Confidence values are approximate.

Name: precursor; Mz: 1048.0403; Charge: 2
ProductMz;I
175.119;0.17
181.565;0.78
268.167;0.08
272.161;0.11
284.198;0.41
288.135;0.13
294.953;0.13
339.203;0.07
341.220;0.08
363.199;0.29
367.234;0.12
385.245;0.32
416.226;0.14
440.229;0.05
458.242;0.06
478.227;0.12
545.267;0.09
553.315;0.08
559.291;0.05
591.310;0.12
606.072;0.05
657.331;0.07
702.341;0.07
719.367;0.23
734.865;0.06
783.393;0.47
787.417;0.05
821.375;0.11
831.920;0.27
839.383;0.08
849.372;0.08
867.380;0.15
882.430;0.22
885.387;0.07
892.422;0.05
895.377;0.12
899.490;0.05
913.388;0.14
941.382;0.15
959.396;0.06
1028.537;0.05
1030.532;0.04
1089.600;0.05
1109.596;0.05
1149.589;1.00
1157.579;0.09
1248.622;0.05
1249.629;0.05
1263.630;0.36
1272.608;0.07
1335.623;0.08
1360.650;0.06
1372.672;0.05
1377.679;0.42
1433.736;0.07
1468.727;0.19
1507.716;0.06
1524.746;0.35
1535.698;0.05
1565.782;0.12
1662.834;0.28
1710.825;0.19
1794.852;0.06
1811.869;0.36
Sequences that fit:
1. IK[Acetyl]TWFNNPK[Acetyl]YQLDTSR [0.90]
Mods: acetylation on K2 and acetylation on K9
Elemental formula: C96H143N25O28
Mass error: +6.0 ppm
Matched intensity: 54%
Bonds covered: 12 of 15
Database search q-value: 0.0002
Source protein: Protein disulfide isomerase MPD2 (MPD2, Q99316)
Protein's organism: Saccharomyces cerevisiae
Measured neutral mass: 2094.066 Da
Order taken from the database: I1-K2, P8-K9, T14-S15
What each peak is: 175.119 is y1, 363.199 is y3, 478.227 is y4, 591.310 is y5, 719.367 is y6, 882.430 is y7, 1149.589 is y9, 1263.630 is y10, 1377.679 is y11, 1524.746 is y12, 1710.825 is y13, 1811.869 is y14, 284.198 is b2, 385.245 is b3, 702.341 is y6-NH3, 1360.650 is y11-NH3, 1507.716 is y12-NH3, 1794.852 is y14-NH3, 367.234 is b3-H2O, 553.315 is b4-H2O, 268.167 is int PK[Acetyl], 272.161 is int K[Acetyl]T, 288.135 is int TW, 440.229 is int K[Acetyl]TW-H2O, 458.242 is int K[Acetyl]TW, 559.291 is int PK[Acetyl]YQ

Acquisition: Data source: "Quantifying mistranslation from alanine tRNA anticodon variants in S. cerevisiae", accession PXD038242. Taxonomy: Saccharomyces cerevisiae. Sample conditions: material: cells; medium: medium lacking leucine and uracil. Digest: trypsin. Fragmentation was carried out by HCD, with Orbitrap Eclipse as the instrument.